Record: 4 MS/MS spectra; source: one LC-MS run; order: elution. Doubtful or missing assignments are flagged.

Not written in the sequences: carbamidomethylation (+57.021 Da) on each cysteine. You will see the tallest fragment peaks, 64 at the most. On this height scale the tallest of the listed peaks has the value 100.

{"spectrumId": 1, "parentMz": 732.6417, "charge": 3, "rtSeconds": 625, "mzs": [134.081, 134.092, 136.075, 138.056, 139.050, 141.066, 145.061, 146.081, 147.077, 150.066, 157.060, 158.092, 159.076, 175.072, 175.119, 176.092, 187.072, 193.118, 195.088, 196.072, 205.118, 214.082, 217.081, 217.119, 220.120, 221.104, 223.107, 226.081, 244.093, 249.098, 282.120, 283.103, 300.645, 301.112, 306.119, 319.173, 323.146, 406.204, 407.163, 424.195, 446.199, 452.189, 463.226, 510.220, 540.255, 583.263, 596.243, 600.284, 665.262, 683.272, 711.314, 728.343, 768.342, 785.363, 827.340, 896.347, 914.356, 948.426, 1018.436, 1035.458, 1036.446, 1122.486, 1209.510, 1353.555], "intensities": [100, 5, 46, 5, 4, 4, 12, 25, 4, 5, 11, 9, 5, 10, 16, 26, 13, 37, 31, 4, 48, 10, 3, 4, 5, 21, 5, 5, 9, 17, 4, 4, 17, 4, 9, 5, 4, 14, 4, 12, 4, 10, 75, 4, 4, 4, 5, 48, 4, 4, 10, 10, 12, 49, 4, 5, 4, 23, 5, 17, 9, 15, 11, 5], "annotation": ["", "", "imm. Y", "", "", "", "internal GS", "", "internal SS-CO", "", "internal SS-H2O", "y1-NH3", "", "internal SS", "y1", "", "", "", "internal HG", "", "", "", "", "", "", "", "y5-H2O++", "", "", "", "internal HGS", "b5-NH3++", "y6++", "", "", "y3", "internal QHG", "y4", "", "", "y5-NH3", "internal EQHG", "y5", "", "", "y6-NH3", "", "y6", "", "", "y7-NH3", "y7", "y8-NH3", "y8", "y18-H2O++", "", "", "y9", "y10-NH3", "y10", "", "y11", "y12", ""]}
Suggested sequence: (carb)-SEQHGSSSGSSSSYGQHGSGSR 90%
Molecular formula: C83H126N32O39 | Calculated mass: 2194.8860 Da | Error: +7.9 ppm | Bonds covered: 11 of 21 | Source protein: Hornerin (HRNR, Q86YZ3)

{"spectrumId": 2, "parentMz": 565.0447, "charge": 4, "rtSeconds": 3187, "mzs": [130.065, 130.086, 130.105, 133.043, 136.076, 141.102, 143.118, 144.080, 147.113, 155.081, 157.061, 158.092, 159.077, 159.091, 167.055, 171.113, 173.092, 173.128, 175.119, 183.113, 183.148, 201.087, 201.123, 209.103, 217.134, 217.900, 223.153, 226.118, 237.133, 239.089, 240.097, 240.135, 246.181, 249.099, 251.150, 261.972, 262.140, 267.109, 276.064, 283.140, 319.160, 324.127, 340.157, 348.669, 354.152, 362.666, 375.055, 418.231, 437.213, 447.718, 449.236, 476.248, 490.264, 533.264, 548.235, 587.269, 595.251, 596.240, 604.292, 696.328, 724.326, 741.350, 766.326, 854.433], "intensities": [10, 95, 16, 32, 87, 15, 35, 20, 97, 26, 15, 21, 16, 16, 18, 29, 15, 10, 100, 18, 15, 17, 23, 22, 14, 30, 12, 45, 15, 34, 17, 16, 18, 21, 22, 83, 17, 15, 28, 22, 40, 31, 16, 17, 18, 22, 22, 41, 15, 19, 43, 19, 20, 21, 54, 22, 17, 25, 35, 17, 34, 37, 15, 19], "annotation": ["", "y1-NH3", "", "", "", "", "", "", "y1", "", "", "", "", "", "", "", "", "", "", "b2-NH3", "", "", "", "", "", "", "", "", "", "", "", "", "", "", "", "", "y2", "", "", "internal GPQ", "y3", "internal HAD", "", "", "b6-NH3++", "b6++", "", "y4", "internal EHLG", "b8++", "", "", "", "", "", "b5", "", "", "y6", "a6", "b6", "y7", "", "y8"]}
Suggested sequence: KAEEEHLGILGPQLHADVGDK with an M+1 precursor 90%
Molecular formula: C98H158N28O33 | Calculated mass: 2255.1546 Da | Bonds covered: 10 of 20 | Source protein: Ceruloplasmin (CP, P00450)

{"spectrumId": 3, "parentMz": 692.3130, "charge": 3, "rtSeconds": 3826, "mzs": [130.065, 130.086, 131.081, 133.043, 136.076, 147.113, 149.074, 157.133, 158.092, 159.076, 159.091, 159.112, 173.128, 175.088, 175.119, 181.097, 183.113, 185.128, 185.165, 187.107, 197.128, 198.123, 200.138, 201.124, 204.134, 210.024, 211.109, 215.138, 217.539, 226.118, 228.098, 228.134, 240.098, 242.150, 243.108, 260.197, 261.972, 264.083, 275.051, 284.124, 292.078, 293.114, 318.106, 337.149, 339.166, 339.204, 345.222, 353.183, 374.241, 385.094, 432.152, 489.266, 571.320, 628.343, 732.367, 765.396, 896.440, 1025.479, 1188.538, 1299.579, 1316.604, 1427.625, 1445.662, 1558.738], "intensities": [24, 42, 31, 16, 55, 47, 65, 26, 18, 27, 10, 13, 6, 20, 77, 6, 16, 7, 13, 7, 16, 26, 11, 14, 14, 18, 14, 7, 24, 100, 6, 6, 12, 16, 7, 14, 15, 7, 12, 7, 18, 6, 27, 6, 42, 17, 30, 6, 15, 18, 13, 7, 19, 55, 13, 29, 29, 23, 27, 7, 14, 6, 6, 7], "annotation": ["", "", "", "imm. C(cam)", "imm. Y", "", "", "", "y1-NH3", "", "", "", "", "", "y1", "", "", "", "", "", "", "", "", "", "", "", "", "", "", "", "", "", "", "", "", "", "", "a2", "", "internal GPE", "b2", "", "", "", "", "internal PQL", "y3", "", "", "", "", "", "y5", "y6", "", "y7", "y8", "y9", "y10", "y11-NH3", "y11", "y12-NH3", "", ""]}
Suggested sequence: MCPQLQQYEMHGPEGLR with an M+1 precursor 75%; MCPQLQ(deam)QYEMHGPEGLR 10%; another sequence or form 15%
Source protein: Alpha-2-macroglobulin (A2M, P01023)

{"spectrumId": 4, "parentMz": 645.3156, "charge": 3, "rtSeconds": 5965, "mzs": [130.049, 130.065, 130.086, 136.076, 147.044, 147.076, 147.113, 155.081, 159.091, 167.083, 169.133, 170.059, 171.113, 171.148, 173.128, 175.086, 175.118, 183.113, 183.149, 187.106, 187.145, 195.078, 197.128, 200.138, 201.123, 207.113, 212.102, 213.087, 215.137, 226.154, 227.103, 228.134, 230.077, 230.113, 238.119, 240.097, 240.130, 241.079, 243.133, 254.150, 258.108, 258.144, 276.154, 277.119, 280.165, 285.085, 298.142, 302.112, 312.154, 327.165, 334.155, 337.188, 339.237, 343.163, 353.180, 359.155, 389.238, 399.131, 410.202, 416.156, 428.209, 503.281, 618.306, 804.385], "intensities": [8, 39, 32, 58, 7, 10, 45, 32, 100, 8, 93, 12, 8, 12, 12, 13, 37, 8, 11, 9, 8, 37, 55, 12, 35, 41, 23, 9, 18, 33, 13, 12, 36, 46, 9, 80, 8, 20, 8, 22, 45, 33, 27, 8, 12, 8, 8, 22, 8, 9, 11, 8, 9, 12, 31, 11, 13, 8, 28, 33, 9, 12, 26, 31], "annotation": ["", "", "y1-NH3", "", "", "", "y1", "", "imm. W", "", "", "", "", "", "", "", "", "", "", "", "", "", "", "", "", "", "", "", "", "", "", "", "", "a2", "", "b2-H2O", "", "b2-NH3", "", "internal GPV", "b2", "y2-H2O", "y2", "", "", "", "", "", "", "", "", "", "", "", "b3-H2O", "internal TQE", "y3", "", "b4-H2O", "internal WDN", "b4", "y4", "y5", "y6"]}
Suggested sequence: EQLGPVTQEFWDNLEK with an M+1 precursor 90%
Molecular formula: C87H129N21O29 | Calculated mass: 1931.9265 Da | Bonds covered: 8 of 15 | Source protein: Apolipoprotein A-I (APOA1, P02647)

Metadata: The sample was sourced from Homo sapiens. Aqueous humor proteins digested for shotgun proteomics; label-free LC-MS/MS on a Q Exactive; MaxQuant search and label-free quantitation. Experimental condition: material: aqueous humor; method: label-free shotgun LC-MS/MS, Q Exactive. The protease used was trypsin. Ion dissociation was performed by HCD.